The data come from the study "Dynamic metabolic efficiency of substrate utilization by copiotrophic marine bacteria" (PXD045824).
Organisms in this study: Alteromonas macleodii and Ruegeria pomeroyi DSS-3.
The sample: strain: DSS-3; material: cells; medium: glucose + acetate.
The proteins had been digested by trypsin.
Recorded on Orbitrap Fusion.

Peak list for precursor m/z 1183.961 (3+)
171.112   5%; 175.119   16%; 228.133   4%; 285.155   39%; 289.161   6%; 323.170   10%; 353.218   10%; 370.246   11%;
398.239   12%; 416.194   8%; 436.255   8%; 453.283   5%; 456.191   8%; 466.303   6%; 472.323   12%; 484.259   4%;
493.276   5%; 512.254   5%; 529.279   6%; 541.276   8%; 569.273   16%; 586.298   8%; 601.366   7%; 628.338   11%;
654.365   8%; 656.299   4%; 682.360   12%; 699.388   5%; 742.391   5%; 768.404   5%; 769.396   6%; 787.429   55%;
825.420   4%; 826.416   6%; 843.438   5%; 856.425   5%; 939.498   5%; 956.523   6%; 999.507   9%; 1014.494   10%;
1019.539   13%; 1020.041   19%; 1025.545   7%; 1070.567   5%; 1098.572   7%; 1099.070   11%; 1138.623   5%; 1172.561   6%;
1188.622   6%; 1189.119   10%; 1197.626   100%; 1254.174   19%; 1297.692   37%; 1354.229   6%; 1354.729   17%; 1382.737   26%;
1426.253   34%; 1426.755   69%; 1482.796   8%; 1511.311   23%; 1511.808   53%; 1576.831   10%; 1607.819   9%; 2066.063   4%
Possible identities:
1. IGNLMGLSGLSLPTGTPAC(cam)GLTLLGRPDGEEALLR - secure
Modifications: carbamidomethylation on C19
Bond coverage: 18 of 34
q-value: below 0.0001
From protein: Amidase family protein (SPO3418, Q5LMZ4)
Residues: 398-432
Observed mass: 3548.861 Da
Annotation: 171.112: b2, 175.119: y1, 228.133: internal NL, 285.155: b3, 370.246: a4, 398.239: b4, 416.194: internal GNLM, 472.323: y4, 512.254: b5-NH3, 529.279: b5, 569.273: b6-NH3, 586.298: b6, 601.366: y5, 682.360: b7-NH3, 699.388: b7, 768.404: b8-H2O, 769.396: b8-NH3, 787.429: y7, 825.420: b9-H2O, 826.416: b9-NH3, 843.438: b9, 939.498: b10-NH3, 956.523: b10, 999.507: y9, 1019.539: y19(2+), 1020.041: y19(2+) isotope, 1025.545: b11-H2O, 1098.572: y21(2+), 1099.070: y21(2+) isotope, 1138.623: b12-H2O, 1188.622: y23-H2O(2+), 1189.119: y23-NH3(2+), 1197.626: y23(2+), 1254.174: y24(2+), 1297.692: y25(2+), 1354.229: y26(2+), 1354.729: b14, 1382.737: y27(2+), 1426.253: y28(2+), 1426.755: y28(2+) isotope, 1482.796: y29(2+), 1511.311: y30(2+), 1511.808: y30(2+) isotope, 1576.831: y31(2+)
Probable co-eluting peptide: WTLNALVSAEEMGITSANIDEMSAGTNNPEINR, 3+, precursor 1183.55. Ions: 289.161: y2, 628.338: y5, 856.425: y7, 1014.494: y9, 1172.561: y11